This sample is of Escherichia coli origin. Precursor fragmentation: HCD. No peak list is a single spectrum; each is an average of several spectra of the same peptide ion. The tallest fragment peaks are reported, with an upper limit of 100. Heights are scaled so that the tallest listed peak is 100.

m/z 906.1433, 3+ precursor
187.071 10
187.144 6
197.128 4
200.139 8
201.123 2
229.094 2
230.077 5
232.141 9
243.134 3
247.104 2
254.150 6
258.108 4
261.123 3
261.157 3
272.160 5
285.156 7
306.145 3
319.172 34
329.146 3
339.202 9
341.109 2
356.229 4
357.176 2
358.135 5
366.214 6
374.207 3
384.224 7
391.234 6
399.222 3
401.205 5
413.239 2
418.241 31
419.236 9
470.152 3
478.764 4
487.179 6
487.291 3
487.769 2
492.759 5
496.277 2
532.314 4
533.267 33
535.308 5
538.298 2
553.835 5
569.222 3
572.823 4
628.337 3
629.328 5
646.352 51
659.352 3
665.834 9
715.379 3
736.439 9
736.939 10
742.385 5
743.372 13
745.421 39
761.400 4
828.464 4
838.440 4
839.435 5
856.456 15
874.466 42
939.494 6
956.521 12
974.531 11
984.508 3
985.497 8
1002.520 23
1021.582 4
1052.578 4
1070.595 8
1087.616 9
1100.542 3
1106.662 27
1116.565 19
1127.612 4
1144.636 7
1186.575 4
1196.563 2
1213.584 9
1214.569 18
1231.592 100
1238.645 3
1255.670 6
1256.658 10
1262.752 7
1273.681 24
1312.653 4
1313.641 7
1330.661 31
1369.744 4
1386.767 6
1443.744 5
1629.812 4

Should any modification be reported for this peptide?
Yes, list deamidation on N15.

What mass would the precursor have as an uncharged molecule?
The calculation (m/z − 1.00728) × 3 returns 2715.408 Da.

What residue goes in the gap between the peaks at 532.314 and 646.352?
The gap amounts to 114.038; the matching residue is asparagine (N) at residue mass 114.043.

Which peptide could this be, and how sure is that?
LTGFLNNITLGELVN[Deamidated]NQEVLDVSGR
How sure: 0.95
Alternative assignments: nothing close

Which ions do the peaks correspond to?
y2 = 232.141, y3 = 319.172, y4 = 418.241, y5 = 533.267, y7 = 745.421, y8 = 874.466, y9 = 1002.520, y10 = 1116.565, y11 = 1231.592, y12 = 1330.661, y12^2 = 665.834, y13 = 1443.744, y15 = 1629.812, b3 = 272.160, b5 = 532.314, b6 = 646.352, b9 = 974.531, b10 = 1087.616, b11 = 1144.636, b12 = 1273.681, b13 = 1386.767, y9-H2O = 984.508, y9-NH3 = 985.497, y9-H2O^2 = 492.759, y11-H2O = 1213.584, y11-NH3 = 1214.569, y12-H2O = 1312.653, y12-NH3 = 1313.641, b2-H2O = 197.128, b3-H2O = 254.150, b6-NH3 = 629.328, b7-H2O = 742.385, b7-NH3 = 743.372, b8-NH3 = 856.456, b9-H2O = 956.521, b10-NH3 = 1070.595, b11-NH3 = 1127.612, b12-H2O = 1255.670, b12-NH3 = 1256.658, b13-NH3 = 1369.744, a2 = 187.144, internal GE = 187.071, internal NN = 229.094, internal N[Deamidated]N = 230.077, internal EL = 243.134, internal QE = 258.108, internal FL = 261.157, internal TGF = 306.145, internal VN[Deamidated]N = 329.146, internal QEV = 357.176, internal N[Deamidated]NQ = 358.135, internal GELV = 399.222, internal TLGE = 401.205, internal LGEL = 413.239, internal TGFL = 419.236, internal N[Deamidated]NQE = 487.179